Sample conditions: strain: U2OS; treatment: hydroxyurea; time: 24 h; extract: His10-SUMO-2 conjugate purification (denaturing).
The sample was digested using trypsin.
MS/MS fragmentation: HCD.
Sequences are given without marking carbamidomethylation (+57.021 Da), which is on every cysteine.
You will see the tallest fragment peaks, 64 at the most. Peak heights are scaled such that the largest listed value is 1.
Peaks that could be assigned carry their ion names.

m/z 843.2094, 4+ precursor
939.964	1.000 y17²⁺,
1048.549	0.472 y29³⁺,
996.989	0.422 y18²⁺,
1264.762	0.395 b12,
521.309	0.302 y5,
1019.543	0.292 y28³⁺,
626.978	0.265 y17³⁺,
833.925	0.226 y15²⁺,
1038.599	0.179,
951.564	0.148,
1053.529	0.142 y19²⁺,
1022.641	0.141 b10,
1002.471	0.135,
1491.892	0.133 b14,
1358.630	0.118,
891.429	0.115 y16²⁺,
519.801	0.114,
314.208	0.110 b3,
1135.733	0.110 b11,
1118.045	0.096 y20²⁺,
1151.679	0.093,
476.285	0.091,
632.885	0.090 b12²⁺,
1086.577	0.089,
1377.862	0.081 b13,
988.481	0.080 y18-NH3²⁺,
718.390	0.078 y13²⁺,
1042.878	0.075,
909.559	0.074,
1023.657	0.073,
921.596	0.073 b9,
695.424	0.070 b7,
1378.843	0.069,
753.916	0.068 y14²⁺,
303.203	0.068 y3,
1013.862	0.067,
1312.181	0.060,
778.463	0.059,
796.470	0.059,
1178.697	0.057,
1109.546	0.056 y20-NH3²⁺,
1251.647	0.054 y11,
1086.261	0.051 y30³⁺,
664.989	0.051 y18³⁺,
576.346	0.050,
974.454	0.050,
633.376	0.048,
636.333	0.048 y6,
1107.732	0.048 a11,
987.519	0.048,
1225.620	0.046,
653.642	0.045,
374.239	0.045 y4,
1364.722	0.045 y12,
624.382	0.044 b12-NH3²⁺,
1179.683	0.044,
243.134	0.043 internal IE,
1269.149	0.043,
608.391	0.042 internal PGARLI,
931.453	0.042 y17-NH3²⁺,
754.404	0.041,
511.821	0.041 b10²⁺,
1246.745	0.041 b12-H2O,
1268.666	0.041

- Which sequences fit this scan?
  LLSPGARLITIEINPDCAAITQRMVDFAGVK, probability 0.99

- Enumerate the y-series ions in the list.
  y3, y4, y5, y6, y11, y12, y13, y14, y15, y16, y17, y18, y19, y20, y28, y29 and y30.

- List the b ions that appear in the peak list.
  b3, b7, b9, b10, b11, b12, b13 and b14.

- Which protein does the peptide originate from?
  Catechol O-methyltransferase (COMT, P21964), residues 129 to 159.

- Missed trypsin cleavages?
  Missed cleavages: 2; C-terminal to R7 and R23.